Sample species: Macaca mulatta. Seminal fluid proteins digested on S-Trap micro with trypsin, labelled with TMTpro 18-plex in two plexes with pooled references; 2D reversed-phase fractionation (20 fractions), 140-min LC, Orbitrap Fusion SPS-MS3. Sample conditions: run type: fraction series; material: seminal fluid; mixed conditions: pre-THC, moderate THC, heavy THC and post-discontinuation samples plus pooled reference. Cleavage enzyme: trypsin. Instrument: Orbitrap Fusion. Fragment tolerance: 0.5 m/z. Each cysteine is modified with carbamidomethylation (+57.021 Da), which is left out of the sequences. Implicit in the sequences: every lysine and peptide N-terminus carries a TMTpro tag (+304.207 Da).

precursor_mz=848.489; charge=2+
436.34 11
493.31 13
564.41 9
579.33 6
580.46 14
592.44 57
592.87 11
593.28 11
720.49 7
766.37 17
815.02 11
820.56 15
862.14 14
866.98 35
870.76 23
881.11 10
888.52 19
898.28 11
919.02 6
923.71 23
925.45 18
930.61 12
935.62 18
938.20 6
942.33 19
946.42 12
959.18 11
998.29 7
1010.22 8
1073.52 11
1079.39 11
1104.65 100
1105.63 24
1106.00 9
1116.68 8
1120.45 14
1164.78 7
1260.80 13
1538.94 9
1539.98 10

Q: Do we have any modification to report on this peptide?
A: No modification to report.

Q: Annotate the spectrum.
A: 580.46 (y2); 766.37 (y3); 1104.65 (y6); 1260.80 (y8); 436.34 (b1); 493.31 (b2); 592.44 (b3); 930.61 (b6); 1116.68 (b7); 564.41 (a3); 1105.63 (y6 isotope)

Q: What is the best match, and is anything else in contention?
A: MGVPQIWEK - 95%

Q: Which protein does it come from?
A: Long-chain-fatty-acid--CoA ligase ACSBG2 (ACSBG2, F6YKP9), residues 288 to 296 (other genes whose proteins hold it: 1).

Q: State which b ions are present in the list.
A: b1, b2, b3, b6 and b7.